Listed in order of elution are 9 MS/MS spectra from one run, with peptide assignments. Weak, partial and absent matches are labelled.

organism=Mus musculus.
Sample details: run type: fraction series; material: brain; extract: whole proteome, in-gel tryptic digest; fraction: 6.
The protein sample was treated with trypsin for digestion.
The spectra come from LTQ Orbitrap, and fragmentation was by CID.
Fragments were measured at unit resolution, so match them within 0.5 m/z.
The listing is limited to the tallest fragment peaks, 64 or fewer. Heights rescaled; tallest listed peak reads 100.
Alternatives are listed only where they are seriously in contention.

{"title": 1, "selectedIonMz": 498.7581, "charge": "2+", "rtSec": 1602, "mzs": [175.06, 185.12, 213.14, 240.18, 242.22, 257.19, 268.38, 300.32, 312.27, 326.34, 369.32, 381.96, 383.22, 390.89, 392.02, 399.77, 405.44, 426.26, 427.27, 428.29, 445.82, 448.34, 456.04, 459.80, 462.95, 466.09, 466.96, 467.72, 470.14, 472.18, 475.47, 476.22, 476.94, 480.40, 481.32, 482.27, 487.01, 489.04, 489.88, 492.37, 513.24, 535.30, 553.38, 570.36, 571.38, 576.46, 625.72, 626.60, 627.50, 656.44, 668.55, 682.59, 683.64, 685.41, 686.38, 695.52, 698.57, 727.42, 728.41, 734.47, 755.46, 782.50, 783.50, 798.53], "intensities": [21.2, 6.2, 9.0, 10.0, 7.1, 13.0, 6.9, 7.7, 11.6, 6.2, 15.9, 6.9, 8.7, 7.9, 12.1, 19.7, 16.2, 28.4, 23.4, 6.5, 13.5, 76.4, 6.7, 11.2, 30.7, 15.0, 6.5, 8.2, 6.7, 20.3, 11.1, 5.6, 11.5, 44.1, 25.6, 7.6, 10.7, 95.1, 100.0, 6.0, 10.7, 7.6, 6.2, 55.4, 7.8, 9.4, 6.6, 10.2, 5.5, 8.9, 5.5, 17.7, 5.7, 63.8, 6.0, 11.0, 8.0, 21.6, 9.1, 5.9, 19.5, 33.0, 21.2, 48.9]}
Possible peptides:
1. TPLN[Deamidated]GSGPPR: confident, 99%
PTMs: deamidation on N4
Precursor mass error: -2.0 ppm
Share of listed intensity explained: 43%
Organism: Mus musculus
Peaks accounted for:
175.06  y1+
257.19  y5++
312.27  b3+
369.32  y3+
399.77  y8++
426.26  y4+
427.27  b4+
428.29  b4+ isotope
448.34  y9++
489.88  precursor-H2O++
513.24  y5+
570.36  y6+
685.41  y7+
686.38  y7+ isotope
798.53  y8+

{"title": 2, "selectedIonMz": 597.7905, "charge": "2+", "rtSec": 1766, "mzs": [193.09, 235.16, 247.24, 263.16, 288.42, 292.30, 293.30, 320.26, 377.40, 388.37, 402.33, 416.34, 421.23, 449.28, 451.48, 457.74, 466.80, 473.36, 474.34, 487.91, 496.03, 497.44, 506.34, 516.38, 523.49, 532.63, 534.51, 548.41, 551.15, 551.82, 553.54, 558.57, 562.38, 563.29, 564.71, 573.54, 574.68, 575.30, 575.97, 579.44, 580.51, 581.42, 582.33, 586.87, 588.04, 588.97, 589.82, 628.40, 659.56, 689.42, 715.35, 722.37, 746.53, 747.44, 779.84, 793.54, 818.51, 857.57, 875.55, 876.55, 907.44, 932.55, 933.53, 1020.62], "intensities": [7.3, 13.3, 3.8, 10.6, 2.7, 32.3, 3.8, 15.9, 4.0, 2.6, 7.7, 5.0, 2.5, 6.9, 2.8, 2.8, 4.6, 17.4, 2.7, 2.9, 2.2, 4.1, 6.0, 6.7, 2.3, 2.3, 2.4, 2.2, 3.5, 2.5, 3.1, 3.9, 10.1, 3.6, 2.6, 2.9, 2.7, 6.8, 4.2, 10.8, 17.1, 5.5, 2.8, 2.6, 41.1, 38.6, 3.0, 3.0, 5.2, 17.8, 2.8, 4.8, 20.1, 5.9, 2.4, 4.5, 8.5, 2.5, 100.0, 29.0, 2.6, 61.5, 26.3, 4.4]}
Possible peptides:
1. YVGE[Carbamidomethyl]SEANIR: possible, 50%
2. YVGESE[Carbamidomethyl]ANIR: unlikely, 20%
3. anything else: unlikely, 30%
The fragments leave the site open.
Peaks accounted for, taking the likeliest candidate:
235.16  a2+
263.16  b2+
288.42  y2+
292.30  a3+
320.26  b3+
402.33  y3+
466.80  y8++
473.36  y4+
474.34  y4+ isotope
506.34  b4+
516.38  y9++
575.30  b5-H2O+
689.42  y6+
722.37  b6+
793.54  b7+
857.57  y7-H2O+
875.55  y7+
876.55  y7+ isotope
907.44  b8+
932.55  y8+
933.53  y8+ isotope
1020.62  b9+

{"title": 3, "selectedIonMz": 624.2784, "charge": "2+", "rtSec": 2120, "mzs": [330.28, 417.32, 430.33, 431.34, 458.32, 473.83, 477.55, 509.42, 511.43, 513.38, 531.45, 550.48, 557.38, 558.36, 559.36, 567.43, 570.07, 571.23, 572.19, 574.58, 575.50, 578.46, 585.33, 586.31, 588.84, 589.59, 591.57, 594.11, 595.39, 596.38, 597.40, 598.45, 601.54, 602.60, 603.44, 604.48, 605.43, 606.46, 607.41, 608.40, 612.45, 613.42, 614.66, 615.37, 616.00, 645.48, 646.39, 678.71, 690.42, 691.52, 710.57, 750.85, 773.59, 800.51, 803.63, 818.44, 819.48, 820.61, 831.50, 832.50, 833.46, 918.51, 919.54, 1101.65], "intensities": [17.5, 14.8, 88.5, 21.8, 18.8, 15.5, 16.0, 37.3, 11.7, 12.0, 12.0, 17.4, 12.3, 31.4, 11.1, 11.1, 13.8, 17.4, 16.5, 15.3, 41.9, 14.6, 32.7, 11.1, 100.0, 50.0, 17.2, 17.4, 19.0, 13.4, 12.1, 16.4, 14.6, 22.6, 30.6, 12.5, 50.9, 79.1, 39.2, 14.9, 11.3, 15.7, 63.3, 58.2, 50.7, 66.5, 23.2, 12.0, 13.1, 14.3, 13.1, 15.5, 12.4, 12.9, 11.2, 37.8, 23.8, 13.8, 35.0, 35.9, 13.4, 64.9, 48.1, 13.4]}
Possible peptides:
1. N[Deamidated]DVSWSQPGEK: probable, 95%
PTMs: deamidation on N1
Precursor mass error: -3.5 ppm
Share of listed intensity explained: 41%
Organism: Mus musculus
Peaks accounted for:
330.28  b3+
417.32  b4+
430.33  y4+
431.34  y4+ isotope
509.42  y9++
558.36  y5+
559.36  y5+ isotope
585.33  b5-H2O+
603.44  b5+
604.48  b5+ isotope
615.37  precursor-H2O++
645.48  y6+
646.39  y6+ isotope
690.42  b6+
800.51  b7-H2O+
818.44  b7+
819.48  b7+ isotope
831.50  y7+
918.51  y8+
919.54  y8+ isotope
1101.65  b10+

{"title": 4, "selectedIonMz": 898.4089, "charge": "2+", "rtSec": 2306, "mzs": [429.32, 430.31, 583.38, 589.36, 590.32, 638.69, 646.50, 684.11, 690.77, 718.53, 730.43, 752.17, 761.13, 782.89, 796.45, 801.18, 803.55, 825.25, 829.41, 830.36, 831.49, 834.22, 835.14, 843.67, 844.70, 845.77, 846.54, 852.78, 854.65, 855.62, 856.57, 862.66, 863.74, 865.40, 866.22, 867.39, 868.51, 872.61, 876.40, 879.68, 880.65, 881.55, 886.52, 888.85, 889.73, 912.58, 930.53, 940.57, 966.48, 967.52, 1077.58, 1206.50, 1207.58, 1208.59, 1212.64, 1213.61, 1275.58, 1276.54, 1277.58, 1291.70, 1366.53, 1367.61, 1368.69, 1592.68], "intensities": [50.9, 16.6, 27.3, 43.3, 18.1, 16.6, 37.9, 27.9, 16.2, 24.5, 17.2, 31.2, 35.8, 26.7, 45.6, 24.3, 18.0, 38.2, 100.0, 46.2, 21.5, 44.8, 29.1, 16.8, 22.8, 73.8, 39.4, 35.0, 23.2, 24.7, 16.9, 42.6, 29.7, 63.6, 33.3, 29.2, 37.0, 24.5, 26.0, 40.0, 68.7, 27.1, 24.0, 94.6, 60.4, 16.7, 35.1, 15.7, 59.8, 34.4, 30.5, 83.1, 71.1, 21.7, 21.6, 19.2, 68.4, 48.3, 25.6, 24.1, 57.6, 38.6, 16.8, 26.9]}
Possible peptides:
1. RC[Carbamidomethyl]HEFVTFEC[Carbamidomethyl]PGAGK picked at isotope +1: confident, 99%
PTMs: carbamidomethylation on C2 and carbamidomethylation on C10
Share of listed intensity explained: 48%
Organism: Mus musculus
Peaks accounted for:
429.32  y5+
430.31  y5+ isotope
583.38  b4+
589.36  y6+
590.32  y6+ isotope
684.11  b10++
718.53  y7+
730.43  b5+
761.13  b12++
796.45  b13++
829.41  b6+
830.36  b6+ isotope
865.40  y8+
866.22  y8+ isotope
888.85  precursor-H2O++
912.58  b7-H2O+
930.53  b7+
966.48  y9+
967.52  y9+ isotope
1077.58  b8+
1206.50  b9+
1207.58  b9+ isotope
1212.64  y11+
1213.61  y11+ isotope
1366.53  b10+
1367.61  b10+ isotope

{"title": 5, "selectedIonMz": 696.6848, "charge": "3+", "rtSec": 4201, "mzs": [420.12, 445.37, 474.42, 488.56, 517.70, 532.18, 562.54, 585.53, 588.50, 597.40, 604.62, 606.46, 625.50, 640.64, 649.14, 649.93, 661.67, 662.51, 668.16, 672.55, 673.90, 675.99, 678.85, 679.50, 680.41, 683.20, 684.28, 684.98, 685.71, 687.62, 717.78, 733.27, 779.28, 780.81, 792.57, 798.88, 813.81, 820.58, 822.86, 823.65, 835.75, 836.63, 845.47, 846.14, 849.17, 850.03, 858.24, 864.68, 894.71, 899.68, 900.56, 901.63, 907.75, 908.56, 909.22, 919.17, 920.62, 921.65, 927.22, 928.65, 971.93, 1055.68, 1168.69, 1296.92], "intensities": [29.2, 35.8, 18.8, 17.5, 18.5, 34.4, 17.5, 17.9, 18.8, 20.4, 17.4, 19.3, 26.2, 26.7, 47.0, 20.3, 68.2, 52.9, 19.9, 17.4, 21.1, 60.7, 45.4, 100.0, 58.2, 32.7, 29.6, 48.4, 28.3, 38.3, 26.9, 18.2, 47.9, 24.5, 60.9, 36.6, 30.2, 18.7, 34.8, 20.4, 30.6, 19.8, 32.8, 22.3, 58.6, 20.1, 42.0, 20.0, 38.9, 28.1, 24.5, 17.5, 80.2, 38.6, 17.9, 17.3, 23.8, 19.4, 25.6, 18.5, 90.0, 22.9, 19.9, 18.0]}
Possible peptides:
1. N[Deamidated]GQVELHEFLQLM[Oxidation]SAVQK: likely, 70%
2. anything else: unlikely, 30%
Peaks accounted for:
445.37  y4+
517.70  y9++
532.18  y5+
649.14  b11++
679.50  y6+
680.41  y6+ isotope
779.28  b13++ or b7+
780.81  y13++
792.57  y7+
822.86  b14++
858.24  b15++
894.71  y15++
907.75  b16++
920.62  y8+
971.93  b17++
1055.68  b9+
1168.69  b10+

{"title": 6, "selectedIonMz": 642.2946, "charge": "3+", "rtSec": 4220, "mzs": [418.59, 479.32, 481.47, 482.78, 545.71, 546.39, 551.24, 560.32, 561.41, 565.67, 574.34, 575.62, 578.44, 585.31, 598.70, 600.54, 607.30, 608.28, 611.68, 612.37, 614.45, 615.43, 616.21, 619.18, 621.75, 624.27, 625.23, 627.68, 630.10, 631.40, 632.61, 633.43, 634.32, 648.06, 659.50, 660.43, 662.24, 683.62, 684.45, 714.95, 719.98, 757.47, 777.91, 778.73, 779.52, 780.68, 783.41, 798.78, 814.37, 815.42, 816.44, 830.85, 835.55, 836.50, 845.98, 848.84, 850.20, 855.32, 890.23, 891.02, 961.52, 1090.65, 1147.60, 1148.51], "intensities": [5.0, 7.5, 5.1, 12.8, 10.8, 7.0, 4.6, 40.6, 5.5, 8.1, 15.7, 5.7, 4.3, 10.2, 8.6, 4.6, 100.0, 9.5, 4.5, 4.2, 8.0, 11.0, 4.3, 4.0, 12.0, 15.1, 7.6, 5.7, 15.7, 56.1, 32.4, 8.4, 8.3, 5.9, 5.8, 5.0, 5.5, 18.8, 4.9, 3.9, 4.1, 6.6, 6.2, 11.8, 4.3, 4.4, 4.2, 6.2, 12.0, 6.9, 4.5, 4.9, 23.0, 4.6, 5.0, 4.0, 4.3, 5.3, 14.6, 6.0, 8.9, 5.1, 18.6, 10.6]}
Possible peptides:
1. M[Oxidation]FAIYDGFEGFAN[Deamidated]GQIK: probable, 90%
2. M[Oxidation]FAIYDGFEGFANGQ[Deamidated]IK: unlikely, 5%
The fragments leave the site open.
PTMs: oxidation on M1 and deamidation on N13
Precursor mass error: -4.8 ppm
Share of listed intensity explained: 42%
Organism: Mus musculus
Peaks accounted for, taking the likeliest candidate:
479.32  b4+
482.78  y9++
545.71  b9++
560.32  y5+
561.41  y5+ isotope
574.34  b10++
614.45  y6-NH3+
631.40  y6+
683.62  b12++
757.47  b6+
780.68  y14++
814.37  b7+
815.42  b7+ isotope
835.55  y8+
836.50  y8+ isotope
890.23  b16++
961.52  b8+
1090.65  b9+
1147.60  b10+
1148.51  b10+ isotope

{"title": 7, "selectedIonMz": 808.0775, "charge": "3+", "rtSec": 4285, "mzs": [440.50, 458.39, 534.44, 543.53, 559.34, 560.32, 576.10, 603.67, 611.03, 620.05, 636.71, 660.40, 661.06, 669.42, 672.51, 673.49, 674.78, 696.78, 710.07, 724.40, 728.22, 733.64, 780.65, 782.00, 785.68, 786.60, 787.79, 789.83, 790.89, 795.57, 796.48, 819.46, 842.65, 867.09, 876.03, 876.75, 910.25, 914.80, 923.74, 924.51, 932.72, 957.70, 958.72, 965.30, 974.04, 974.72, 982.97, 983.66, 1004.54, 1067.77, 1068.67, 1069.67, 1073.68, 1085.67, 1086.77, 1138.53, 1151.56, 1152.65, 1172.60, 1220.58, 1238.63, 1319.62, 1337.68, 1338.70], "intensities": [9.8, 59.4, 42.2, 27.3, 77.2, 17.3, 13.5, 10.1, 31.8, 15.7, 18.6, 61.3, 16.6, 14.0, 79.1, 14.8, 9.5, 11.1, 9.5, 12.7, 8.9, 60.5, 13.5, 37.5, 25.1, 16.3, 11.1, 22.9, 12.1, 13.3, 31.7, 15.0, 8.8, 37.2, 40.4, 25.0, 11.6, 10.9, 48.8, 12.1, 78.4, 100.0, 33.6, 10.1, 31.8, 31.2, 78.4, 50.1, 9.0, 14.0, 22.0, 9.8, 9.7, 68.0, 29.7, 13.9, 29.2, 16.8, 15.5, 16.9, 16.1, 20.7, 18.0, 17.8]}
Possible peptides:
1. AIYIHC[Carbamidomethyl]DMFSVQN[Deamidated]GLLTPTLK: confident, 98%
PTMs: carbamidomethylation on C6 and deamidation on N13
Precursor mass error: +1.4 ppm
Share of listed intensity explained: 76%
Organism: Mus musculus
Peaks accounted for:
458.39  y4+
543.53  y10++
559.34  y5+
560.32  y5+ isotope
611.03  b10-H2O++
620.05  b10++
636.71  y12++
660.40  b11-H2O++
669.42  b11++
672.51  y6+
673.49  y6+ isotope
710.07  y13++
724.40  b12-H2O++
733.64  b12++
782.00  b13-H2O++
785.68  y7+
786.60  y7+ isotope
819.46  b14++
842.65  y8+
867.09  b15-H2O++
876.03  b15++
923.74  b16-H2O++
932.72  b16++
957.70  y9+
958.72  y9+ isotope
974.04  b17-H2O++
982.97  b17++
1004.54  b8+
1068.67  y10-NH3+
1069.67  y10-NH3+ isotope
1085.67  y10+
1086.77  y10+ isotope
1138.53  b20++
1151.56  b9+
1152.65  b9+ isotope
1220.58  b10-H2O+
1238.63  b10+
1319.62  b11-H2O+
1337.68  b11+
1338.70  b11+ isotope

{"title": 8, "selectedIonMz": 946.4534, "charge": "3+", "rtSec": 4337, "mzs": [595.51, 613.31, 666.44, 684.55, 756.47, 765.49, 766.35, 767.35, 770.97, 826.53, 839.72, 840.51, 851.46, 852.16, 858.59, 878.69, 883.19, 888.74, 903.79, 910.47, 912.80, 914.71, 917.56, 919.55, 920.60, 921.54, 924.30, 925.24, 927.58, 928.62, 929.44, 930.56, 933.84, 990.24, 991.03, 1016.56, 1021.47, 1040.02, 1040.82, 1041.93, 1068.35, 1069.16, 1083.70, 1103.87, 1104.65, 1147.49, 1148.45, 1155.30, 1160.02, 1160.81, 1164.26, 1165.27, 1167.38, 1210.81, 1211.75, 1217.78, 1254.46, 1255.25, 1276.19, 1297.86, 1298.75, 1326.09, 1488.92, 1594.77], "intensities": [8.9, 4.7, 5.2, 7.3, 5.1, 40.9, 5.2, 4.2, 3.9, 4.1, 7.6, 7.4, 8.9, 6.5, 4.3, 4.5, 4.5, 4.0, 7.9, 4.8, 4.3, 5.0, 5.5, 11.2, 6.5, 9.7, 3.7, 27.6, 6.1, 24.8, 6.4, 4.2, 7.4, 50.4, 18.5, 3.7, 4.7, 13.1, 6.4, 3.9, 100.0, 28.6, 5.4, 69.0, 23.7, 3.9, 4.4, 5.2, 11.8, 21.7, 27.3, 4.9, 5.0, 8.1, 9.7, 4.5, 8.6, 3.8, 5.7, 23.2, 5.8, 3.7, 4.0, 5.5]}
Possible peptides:
1. ELSSTLAGVSDVSFDSDHQ[Deamidated]FPLDELK: possible, 40%
2. ELSSTLAGVSDVSFDSDHQFPLDELK picked at isotope +1: unlikely, 10%
3. anything else: possible, 50%
A deamidated peptide is hard to tell from a heavier isotope of the unmodified one.
Peaks accounted for, taking the likeliest candidate:
613.31  b6-H2O+
858.59  b9+
990.24  y17++ or y8+
1040.02  y18++
1068.35  y19++
1103.87  y20++
1160.81  y21++
1254.46  y23++
1297.86  y24++

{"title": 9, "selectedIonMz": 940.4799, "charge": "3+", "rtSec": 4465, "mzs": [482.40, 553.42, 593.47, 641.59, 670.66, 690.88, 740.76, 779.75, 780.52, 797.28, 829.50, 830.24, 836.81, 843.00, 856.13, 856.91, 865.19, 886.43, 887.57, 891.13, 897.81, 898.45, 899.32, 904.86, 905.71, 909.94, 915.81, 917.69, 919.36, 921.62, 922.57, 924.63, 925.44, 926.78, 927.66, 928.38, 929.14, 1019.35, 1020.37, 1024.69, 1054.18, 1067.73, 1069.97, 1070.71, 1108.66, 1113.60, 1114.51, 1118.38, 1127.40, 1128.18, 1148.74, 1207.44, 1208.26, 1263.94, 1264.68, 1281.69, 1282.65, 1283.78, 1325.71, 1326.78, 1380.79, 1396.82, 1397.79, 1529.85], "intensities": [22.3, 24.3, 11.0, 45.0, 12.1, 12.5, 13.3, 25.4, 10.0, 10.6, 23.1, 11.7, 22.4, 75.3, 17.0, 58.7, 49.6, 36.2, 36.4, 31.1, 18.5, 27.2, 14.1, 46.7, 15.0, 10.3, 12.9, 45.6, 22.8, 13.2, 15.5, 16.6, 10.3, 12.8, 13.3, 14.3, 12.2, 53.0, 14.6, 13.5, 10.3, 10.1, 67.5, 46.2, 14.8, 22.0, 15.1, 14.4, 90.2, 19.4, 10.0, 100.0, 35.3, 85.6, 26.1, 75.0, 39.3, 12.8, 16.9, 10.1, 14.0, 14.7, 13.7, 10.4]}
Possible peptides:
1. YELC[Carbamidomethyl]DTYPALLVVPANIPDEELKR picked at isotope +1: unlikely, 25%
2. YELC[Carbamidomethyl]DTYPALLVVPAN[Deamidated]IPDEELKR: unlikely, 15%
3. anything else: possible, 60%
A deamidated peptide is hard to tell from a heavier isotope of the unmodified one.
Peaks accounted for, taking the likeliest candidate:
641.59  y11++
690.88  y12++
740.76  y13++
797.28  y14++
843.00  y22+++
886.43  y7+
1019.35  y18++
1069.97  y19++
1113.60  y9+
1114.51  y9+ isotope
1127.40  y20++
1207.44  y21++
1263.94  y22++
1264.68  y11-NH3+
1281.69  y11+
1282.65  y11+ isotope
1380.79  y12+